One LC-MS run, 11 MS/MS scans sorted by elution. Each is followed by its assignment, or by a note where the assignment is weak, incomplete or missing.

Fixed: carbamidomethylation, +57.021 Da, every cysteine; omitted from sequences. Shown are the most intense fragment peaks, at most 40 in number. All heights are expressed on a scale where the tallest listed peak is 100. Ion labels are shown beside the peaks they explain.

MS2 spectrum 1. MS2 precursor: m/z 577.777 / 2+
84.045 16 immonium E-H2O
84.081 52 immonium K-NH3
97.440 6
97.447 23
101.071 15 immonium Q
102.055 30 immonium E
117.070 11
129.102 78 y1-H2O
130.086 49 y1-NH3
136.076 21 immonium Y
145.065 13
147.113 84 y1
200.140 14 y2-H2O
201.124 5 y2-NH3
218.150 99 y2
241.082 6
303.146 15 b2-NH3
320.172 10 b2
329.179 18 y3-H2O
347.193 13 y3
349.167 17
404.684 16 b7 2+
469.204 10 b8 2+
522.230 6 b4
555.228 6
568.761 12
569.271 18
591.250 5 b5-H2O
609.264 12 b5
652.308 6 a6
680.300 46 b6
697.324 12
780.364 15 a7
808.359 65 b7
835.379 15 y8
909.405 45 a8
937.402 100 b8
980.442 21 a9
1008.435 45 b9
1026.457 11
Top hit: YRDSSAQEAK
Confidence: near certain, 99%

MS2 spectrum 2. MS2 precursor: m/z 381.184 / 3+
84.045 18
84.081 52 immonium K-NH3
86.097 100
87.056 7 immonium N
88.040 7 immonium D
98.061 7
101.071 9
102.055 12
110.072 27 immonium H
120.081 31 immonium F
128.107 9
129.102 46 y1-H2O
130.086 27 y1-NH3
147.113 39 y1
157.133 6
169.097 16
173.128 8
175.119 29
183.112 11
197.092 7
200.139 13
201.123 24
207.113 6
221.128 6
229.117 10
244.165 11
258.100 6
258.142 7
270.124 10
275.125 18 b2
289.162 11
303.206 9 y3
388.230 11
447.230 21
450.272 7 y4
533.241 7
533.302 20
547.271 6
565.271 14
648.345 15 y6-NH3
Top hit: HHSDTNFGVK
Confidence: very likely, 90%

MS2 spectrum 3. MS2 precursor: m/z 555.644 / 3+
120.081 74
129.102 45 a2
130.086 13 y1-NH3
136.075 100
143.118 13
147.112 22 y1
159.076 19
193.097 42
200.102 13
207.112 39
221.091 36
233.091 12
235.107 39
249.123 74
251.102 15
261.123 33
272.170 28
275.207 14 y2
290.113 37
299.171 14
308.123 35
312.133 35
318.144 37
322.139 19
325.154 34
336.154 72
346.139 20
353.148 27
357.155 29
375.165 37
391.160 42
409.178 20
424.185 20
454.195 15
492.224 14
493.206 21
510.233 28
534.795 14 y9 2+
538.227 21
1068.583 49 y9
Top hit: VGLQAQPMHSELVKK
Confidence: toss-up, 60%

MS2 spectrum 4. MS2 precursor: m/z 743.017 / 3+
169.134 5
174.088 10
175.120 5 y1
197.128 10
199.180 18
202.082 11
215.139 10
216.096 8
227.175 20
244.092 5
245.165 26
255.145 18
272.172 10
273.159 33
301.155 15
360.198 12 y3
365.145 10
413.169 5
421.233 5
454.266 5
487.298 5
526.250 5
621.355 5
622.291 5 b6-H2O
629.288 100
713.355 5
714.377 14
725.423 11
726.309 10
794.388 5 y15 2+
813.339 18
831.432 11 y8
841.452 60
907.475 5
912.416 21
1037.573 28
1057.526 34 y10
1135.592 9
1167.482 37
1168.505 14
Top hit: QPPTSEPM[+15.9949]ASQPEGSLVDGQR
Confidence: very likely, 90%

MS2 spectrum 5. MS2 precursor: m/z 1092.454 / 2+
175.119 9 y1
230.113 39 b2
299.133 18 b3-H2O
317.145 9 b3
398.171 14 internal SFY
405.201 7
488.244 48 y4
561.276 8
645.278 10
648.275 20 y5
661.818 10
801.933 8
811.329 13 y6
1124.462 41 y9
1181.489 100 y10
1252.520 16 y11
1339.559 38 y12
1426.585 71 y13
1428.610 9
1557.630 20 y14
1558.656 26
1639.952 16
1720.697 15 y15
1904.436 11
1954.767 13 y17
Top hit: TQSFYMSSAGPSEYCPSER
Confidence: near certain, 99%

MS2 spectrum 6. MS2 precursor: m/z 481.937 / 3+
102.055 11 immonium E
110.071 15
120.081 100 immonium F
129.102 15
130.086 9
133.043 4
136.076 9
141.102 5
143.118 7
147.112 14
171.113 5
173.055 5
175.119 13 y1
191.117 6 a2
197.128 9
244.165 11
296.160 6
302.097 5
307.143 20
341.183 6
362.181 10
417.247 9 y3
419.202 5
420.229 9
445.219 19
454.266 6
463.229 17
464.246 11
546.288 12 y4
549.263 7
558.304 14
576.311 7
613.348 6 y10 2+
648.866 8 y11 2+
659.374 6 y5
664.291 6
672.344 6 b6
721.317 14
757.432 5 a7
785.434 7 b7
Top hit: FAERPALLELER
Confidence: near certain, 99%

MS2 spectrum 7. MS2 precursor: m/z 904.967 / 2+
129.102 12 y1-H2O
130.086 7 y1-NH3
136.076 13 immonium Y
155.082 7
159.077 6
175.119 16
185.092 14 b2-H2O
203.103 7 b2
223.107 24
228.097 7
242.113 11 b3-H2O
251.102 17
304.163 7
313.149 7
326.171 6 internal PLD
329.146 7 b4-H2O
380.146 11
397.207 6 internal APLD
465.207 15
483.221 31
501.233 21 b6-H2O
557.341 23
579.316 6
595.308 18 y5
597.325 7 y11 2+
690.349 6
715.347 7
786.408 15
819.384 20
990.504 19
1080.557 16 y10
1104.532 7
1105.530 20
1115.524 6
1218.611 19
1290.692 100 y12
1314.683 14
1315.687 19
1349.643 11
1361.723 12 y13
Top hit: TTGSTAPLDASLVYDAVK
Confidence: very likely, 90%

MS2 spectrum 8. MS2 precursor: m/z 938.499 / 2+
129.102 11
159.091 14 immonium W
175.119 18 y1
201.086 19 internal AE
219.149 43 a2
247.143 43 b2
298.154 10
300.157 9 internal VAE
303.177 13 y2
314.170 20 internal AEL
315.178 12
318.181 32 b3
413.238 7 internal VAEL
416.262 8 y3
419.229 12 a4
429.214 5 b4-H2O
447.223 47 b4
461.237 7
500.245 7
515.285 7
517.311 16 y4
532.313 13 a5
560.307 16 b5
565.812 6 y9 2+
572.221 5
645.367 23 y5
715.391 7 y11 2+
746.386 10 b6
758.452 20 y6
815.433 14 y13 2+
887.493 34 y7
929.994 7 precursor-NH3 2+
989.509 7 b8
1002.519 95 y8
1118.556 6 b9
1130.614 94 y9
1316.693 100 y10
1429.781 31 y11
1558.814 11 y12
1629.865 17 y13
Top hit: FVAELWKDEIQTIQR
Confidence: near certain, 99%

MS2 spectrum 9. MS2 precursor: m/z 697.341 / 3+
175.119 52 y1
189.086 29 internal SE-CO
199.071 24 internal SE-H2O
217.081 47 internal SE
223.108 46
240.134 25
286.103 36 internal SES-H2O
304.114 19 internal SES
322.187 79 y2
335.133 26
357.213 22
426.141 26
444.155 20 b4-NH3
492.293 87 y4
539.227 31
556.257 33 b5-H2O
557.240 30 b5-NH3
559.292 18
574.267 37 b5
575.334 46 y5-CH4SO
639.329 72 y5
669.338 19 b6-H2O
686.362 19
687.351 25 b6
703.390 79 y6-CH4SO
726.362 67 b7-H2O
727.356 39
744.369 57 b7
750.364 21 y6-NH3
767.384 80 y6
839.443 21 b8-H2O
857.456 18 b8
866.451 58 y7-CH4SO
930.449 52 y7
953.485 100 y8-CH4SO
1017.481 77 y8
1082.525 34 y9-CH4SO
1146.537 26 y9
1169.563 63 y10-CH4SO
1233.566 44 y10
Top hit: QACTLLGISESYQM[+15.9949]GIFR
Confidence: near certain, 99%

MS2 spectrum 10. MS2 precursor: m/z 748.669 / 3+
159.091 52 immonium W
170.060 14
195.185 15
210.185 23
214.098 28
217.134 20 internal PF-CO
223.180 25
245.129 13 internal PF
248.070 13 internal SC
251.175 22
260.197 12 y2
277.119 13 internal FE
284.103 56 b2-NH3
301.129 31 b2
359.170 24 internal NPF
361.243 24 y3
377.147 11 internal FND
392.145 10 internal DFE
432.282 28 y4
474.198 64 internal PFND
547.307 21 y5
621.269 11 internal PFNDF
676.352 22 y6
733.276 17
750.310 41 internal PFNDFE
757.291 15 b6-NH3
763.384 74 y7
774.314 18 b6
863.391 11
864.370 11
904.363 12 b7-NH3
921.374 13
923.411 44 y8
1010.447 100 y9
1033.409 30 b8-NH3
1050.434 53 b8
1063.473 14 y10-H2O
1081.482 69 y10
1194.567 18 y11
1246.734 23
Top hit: WNPFNDFEIASCSEDATIK
Confidence: near certain, 99%

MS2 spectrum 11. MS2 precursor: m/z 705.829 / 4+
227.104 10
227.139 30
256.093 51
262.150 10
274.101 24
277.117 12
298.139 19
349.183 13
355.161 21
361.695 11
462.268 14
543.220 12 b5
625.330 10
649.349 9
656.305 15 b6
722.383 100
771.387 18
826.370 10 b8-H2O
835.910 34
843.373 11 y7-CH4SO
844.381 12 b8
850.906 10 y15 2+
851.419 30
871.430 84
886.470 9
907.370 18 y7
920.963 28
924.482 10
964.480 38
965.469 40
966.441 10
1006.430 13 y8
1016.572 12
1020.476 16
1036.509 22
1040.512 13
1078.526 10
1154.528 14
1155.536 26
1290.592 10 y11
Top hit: ICDPGLTSFEPEALGNLVEGM[+15.9949]DFHR
Confidence: very likely, 90%

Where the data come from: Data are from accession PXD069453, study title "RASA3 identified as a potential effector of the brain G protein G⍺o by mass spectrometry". The sample is from Mus musculus. Recorded for this sample: material: whole brain lysate immunoprecipitate; treatment: control IgG IP; extract: gel plug in-gel tryptic digest. Peptides were produced with trypsin as the protease. For these measurements the instrument was Q Exactive Plus and fragmentation was done by HCD.